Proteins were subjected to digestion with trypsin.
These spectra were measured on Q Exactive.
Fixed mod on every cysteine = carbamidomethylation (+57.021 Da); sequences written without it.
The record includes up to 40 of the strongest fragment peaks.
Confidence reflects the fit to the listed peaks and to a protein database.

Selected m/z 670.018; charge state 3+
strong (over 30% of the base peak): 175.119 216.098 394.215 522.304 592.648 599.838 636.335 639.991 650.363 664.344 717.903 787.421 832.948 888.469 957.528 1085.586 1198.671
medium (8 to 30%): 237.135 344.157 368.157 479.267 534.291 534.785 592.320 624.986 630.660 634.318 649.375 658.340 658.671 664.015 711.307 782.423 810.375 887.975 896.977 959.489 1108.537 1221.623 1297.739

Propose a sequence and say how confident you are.
- TNQTEHVIQGLHQSLFR - near certain, 99%

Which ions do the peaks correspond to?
{"y5": 650.363, "prec-NH3 3+": 664.344, "y6": 787.421, "y6 2+": 394.215, "y12 2+": 717.903, "b2": 216.098, "y8": 957.528, "y14 2+": 832.948, "y4": 522.304, "y10": 1198.671, "y15-NH3 2+": 888.469, "y9": 1085.586, "y16 3+": 636.335, "y1": 175.119, "y10 2+": 599.838, "y13 2+": 782.423, "y11 2+": 649.375, "y8 2+": 479.267, "prec-H2O 3+": 664.015, "y15 2+": 896.977, "b7": 810.375, "b3": 344.157, "y9-NH3 2+": 534.785, "b11": 1221.623, "b10": 1108.537, "y11": 1297.739, "b6": 711.307, "TEH internal": 368.157, "HV internal": 237.135, "y9-H2O 2+": 534.291, "y15-H2O 2+": 887.975}